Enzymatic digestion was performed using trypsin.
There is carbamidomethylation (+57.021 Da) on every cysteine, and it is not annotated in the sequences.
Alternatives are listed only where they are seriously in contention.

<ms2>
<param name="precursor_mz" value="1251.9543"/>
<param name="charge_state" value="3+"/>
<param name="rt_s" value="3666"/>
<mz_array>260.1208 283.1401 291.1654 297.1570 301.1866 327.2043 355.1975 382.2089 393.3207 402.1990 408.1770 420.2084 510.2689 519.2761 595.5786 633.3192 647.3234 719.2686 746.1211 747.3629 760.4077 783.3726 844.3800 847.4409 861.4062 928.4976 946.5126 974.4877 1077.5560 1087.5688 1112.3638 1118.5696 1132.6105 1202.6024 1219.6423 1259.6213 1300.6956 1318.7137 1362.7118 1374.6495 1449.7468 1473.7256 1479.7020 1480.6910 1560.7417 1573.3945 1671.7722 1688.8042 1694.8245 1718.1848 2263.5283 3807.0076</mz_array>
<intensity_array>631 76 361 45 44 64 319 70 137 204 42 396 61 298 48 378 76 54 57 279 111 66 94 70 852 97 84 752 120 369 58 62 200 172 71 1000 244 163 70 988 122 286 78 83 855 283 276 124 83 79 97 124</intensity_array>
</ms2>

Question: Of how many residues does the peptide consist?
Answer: 36 residues.

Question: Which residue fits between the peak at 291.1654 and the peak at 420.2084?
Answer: The spacing comes out at 129.0430. That corresponds to glutamate (E), residue mass 129.0426.

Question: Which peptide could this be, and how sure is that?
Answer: SATLPANVQHLSVMSNSNTLQSVDGDLLNNNVEGSK (prob. 99%)

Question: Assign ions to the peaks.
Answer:
ion	m/z
b3+	260.12
int(PAN)	283.14
y3+	291.17
b4-H2O+	355.20
int(PANV)	382.21
y4-H2O+	402.20
y4+	420.21
b10++	510.27
y5+	519.28
y6+	633.32
int(PANVQH)	647.32
y7+	747.36
y8-NH3+	844.38
y8+	861.41
y9+	974.49
y10+	1087.57
b11+	1132.61
y11+	1202.60
b12+	1219.64
y12+	1259.62
b13-H2O+	1300.70
b13+	1318.71
y13+	1374.65
b14+	1449.75
y14+	1473.73
y15+	1560.74
y16-NH3+	1671.77
y16+	1688.80

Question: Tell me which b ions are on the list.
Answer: b3, b10, b11, b12, b13 and b14.

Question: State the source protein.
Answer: Adducin related protein (G4V775), residues 568 to 603; it is shared, with other genes numbering 2.

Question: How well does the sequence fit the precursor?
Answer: theoretical_mz=1251.9498; error=+3.6 ppm.